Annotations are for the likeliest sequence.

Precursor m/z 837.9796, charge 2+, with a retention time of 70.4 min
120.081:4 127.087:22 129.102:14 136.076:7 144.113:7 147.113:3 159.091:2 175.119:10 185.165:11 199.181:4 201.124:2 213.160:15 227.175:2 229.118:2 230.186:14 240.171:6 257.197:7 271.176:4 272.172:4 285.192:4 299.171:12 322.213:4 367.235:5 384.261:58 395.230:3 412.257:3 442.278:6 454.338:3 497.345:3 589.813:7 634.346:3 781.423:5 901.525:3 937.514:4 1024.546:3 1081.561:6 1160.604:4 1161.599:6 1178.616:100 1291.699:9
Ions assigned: [(120.081, "imm(F)"), (175.119, "y1"), (185.165, "a2"), (213.160, "b2"), (257.197, "internal K(+43.01)I-CO"), (271.176, "internal VK(+43.01)"), (285.192, "internal K(+43.01)I"), (367.235, "b3-NH3"), (384.261, "b3"), (442.278, "y4-H2O"), (497.345, "b4"), (589.813, "y12^2"), (634.346, "y6"), (781.423, "y7"), (937.514, "y9"), (1024.546, "y10"), (1081.561, "y11"), (1160.604, "y12-H2O"), (1161.599, "y12-NH3"), (1178.616, "y12"), (1291.699, "y13")]
Proposed peptide: IVK(+43.01)IPGSGVFSSSVVR (confidence 0.90)
Chemical formula: C75H127N21O22
Calculated mass: 1673.9465 Da
Backbone bonds with an ion: 9 of 15
Source protein: CCT-theta (PTSG_12673, F2UHS5)
Residues: 206-221
Organism: Salpingoeca rosetta
Neutral mass: 1673.945 Da
Order taken from the database: I1-V2, G8-V9, S11-V15

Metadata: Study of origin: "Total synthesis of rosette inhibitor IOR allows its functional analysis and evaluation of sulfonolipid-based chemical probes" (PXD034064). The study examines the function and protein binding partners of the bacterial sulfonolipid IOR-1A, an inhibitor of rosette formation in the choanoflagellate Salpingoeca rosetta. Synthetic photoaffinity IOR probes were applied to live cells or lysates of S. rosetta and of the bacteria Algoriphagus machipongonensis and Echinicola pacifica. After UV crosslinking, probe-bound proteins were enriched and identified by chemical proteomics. The protein sample was treated with trypsin for digestion.